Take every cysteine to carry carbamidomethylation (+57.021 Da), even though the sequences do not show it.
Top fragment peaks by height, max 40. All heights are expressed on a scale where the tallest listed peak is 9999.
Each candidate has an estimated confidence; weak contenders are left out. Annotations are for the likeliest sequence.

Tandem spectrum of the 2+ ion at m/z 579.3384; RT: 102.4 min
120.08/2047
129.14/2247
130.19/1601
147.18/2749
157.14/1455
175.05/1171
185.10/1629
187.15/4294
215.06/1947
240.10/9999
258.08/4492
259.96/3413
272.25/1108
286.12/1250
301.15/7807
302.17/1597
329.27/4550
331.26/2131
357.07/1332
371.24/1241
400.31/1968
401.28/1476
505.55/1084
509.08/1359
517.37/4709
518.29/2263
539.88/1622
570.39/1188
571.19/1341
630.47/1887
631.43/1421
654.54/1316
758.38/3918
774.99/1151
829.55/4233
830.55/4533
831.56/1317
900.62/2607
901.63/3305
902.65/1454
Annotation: y1-18 (129.14); y1 (147.18); b2-18 (240.10); b2 (258.08); a3 (301.15); b3 (329.27); y3 (331.26); b4 (400.31); y4 (517.37); parent-18^2 (570.39); y5 (630.47); y6 (758.38); y7 (829.55); y8 (900.62)
Proposed peptide: (+43.01)-TLAAQLWALK
ID confidence: 0.90
Modified residues: carbamylation on the N-terminus
Theoretical neutral mass: 1156.6604 Da
Matched intensity: 53%
Bond coverage: 7 of 9
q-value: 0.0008

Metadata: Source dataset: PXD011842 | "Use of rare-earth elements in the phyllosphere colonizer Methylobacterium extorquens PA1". Source organism: Methylorubrum extorquens PA1. Sample conditions: strain: PA1; material: bacterial cells. Proteins were digested with trypsin. Instrument: Orbitrap Fusion, HCD. MS2 resolution: low (0.5 m/z tolerance).